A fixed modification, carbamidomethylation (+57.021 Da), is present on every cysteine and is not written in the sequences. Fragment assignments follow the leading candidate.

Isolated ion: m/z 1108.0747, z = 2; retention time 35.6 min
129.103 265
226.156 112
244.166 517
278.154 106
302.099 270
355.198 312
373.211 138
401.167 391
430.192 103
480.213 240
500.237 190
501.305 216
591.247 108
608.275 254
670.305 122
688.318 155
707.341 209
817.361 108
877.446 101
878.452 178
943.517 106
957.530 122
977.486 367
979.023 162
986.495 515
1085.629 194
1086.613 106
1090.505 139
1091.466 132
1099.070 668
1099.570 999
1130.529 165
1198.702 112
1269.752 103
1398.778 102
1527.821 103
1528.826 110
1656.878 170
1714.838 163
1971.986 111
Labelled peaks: 244.166 is y2 | 373.211 is y3 | 501.305 is y4 | 957.530 is y8 | 1085.629 is y9 | 1198.702 is y10 | 1269.752 is y11 | 1398.778 is y12 | 1527.821 is y13 | 1656.878 is y14 | 943.517 is y16²⁺ | 979.023 is y17²⁺ | 688.318 is b6 | 817.361 is b7 | 1130.529 is b10 | 1714.838 is b15 | 1971.986 is b17 | 986.495 is b17²⁺ | 129.103 is y1-H2O | 226.156 is y2-H2O | 355.198 is y3-H2O | 670.305 is b6-H2O | 977.486 is b17-H2O²⁺ | 1099.070 is p-H2O²⁺ | 1099.570 is p-NH3²⁺ | 1528.826 is y13 13C
Candidates, best first: {"EEATKEEEAIKEEVVKEPK": "99%"}
Chemical formula: C95H159N23O37
Mass error: +3.7 ppm
Matched intensity: 71%
Backbone bonds with an ion: 12 of 18
Source protein: Cell cycle and apoptosis regulator protein 2 (CCAR2, Q8N163)
Location: 581-599
Taxon: Homo sapiens

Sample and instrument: Species: Homo sapiens. The protease used was trypsin. Fragmented using HCD.